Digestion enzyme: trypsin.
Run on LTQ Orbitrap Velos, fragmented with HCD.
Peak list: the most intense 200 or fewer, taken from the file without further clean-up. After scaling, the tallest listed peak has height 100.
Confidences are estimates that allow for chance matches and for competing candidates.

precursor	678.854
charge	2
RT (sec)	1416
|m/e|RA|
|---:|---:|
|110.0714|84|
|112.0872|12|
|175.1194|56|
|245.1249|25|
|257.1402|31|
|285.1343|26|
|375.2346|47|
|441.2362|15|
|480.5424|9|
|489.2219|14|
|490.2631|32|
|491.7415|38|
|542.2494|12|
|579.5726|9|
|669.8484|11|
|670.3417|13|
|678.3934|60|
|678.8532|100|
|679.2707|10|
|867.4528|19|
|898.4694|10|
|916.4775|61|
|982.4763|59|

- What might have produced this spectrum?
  {"HFRPTLDDISR": "99%"}

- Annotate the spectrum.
  m/z 110.07: imm. H
m/z 112.09: imm. R-NH3
m/z 175.12: y1
m/z 245.12: y2-NH3
m/z 257.14: a2
m/z 285.13: b2
m/z 375.23: y3
m/z 441.24: b3
m/z 490.26: y4
m/z 491.74: b8++
m/z 542.25: int. PTLDD
m/z 669.85: parent-H2O++
m/z 670.34: parent-NH3++
m/z 678.85: parent++
m/z 867.45: b7
m/z 898.47: y8-H2O
m/z 916.48: y8
m/z 982.48: b8

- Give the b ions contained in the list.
  b2, b3, b7 and b8.

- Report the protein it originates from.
  Heme-binding protein (JK351_12795, A0A8T5CGM3), residues 74 to 84.

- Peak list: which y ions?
  y1, y3, y4 and y8.